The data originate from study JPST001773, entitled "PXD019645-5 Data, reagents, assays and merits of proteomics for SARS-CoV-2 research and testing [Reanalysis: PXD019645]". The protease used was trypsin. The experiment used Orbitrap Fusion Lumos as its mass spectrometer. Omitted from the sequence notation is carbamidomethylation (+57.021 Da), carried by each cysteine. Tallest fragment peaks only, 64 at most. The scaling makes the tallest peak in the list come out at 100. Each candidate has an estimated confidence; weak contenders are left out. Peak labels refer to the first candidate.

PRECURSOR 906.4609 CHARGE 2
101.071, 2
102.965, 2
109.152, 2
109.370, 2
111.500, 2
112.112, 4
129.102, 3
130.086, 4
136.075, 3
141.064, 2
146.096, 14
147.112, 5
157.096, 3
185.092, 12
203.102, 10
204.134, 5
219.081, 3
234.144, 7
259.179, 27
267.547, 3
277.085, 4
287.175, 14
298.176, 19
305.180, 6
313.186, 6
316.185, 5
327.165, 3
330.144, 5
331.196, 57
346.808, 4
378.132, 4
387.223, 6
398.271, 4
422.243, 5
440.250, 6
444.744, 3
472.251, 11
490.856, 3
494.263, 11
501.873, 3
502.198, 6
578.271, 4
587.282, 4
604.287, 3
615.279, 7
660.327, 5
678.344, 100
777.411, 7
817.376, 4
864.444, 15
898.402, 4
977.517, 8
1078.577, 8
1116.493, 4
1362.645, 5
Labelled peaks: 678.344 (y6+) | 331.196 (y3+) | 298.176 (b3-H2O+) | 864.444 (y8+) | 185.092 (b2-H2O+) | 494.263 (y4+) | 203.102 (b2+) | 977.517 (y9+) | 1078.577 (y10+) | 777.411 (y7+) | 234.144 (y2+) | 387.223 (b4+) | 313.186 (y3-H2O+) | 440.250 (b5-H2O+) | 147.112 (y1+) | 660.327 (y6-H2O+) | 316.185 (b3+) | 587.282 (b6-H2O+) | 378.132 (int M(ox)ET) | 130.086 (y1-NH3+) | 817.376 (b8-H2O+) | 277.085 (int M(ox)E) | 219.081 (int AM(ox)) | 129.102 (y1-H2O+) | 136.075 (Imm-Y)
Putative peptide: TTIAAM(ox)ETISVPSYPSK (high)
Mods: oxidation on M6
Formula: C79H130N18O28S
Calculated mass: 1810.9023 Da
Precursor mass error: +2.7 ppm
Explained intensity: 66%
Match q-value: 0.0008
Measured neutral mass: 1810.907 Da